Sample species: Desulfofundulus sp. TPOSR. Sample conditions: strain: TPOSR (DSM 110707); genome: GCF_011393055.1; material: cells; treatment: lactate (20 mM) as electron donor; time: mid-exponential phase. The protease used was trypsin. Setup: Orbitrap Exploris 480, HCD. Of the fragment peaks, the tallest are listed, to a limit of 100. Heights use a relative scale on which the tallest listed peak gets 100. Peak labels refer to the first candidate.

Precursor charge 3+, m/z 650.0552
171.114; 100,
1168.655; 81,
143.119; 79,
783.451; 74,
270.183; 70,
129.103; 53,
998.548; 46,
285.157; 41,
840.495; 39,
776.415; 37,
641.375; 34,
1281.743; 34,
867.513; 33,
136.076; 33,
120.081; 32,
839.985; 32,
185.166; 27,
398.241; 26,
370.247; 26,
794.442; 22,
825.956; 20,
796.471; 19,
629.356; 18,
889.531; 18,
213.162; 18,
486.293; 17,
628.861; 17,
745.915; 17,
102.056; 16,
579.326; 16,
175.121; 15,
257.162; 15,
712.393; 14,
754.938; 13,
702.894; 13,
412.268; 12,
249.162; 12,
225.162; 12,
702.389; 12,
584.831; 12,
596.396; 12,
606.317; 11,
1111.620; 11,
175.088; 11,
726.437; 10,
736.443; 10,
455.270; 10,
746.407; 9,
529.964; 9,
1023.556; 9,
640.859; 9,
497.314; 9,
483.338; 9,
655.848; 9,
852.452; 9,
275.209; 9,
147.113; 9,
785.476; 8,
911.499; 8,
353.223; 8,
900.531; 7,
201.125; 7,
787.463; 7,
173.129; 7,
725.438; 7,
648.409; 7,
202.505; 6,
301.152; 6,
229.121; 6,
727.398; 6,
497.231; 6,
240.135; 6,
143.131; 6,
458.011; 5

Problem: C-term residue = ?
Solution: Residue: lysine (K).

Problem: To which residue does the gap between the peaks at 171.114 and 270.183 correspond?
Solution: Taking the difference yields 99.069, in agreement with valine (V), residue mass 99.068.

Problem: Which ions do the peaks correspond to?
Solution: 147.113 (y1), 275.209 (y2), 412.268 (y3), 596.396 (y5), 725.438 (y6), 796.471 (y7), 867.513 (y8), 998.548 (y9), 1111.620 (y10), 1168.655 (y11), 584.831 (y11^2+), 1281.743 (y12), 641.375 (y12^2+), 726.437 (y14^2+), 754.938 (y15^2+), 783.451 (y16^2+), 839.985 (y17^2+), 889.531 (y18^2+), 171.114 (b2), 270.183 (b3), 497.314 (b6), 129.103 (y1-H2O), 143.119 (a2), 185.166 (internal-VL-CO), 213.162 (internal-VL), 285.157 (internal-LGGG), 102.056 (E immonium)

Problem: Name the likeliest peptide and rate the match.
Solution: AVVLGGGIIGLMAAEALHKK
Chance of being right: 0.99